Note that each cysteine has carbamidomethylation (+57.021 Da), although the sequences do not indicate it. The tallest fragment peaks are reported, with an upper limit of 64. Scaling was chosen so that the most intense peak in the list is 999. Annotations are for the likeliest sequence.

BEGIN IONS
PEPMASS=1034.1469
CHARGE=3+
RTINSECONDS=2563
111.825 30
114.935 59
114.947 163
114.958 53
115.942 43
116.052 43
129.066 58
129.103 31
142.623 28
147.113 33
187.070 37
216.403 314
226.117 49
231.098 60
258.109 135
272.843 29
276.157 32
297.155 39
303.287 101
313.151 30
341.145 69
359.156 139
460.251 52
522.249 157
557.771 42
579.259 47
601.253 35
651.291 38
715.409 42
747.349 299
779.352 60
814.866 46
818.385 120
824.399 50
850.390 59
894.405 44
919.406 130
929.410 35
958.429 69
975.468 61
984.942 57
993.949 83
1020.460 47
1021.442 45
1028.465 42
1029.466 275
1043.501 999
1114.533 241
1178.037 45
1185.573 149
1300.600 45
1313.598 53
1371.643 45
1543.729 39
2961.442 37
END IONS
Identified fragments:
y1+ +K	147.113
y2+ +E	276.157
y5+ +SSE	579.259
y7+ +PA	747.349
y8+ +A	818.385
y10+ +PQ	1043.501
y10++	522.249
y12+ +AA	1185.573
y15+ +TEQ	1543.729
y27++	1371.643
b2+ +AG	129.066
b3+ +E	258.109
b4+ +T	359.156
b9+	929.410
b11+ +KG	1114.533
b11++	557.771
b13+ +EG	1300.600
b16++ +DAA	779.352
b18++ +TE	894.405
b19++ +Q	958.429
b20++ +A	993.949
b21++ +A	1029.466
y1-H2O+	129.103
b4-H2O+	341.145
b20-H2O++	984.942
b21-H2O++	1020.460
p-NH3+++	1028.465
internal GE	187.070
internal PQ	226.117
internal ET	231.098
internal APQ	297.155
Assignment: AGETPSEEKKGEGDAATEQAAPQAPASSEEK - near certain, 99%
Modified residues: none
Calculated monoisotopic mass: 3099.4116 Da
Mass error: +2.3 ppm
Intensity explained: 69%
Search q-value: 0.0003
Protein: Neuromodulin (GAP43, P17677)
Location: 104-134
Species: Homo sapiens
Precursor neutral mass: 3099.419 Da
Stretches of unproven order: A1-G2, P5-K9, K10-G11, E12-G13, D14-A16, T17-E18, P22-Q23, P25-A26, S27-E29

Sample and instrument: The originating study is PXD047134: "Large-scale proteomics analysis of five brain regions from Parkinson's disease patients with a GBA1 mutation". Sampled organism(s): Homo sapiens. Sample details: material: brain tissue; clinical group: control. The protease here was trypsin. Data were collected with HCD fragmentation on Q Exactive HF.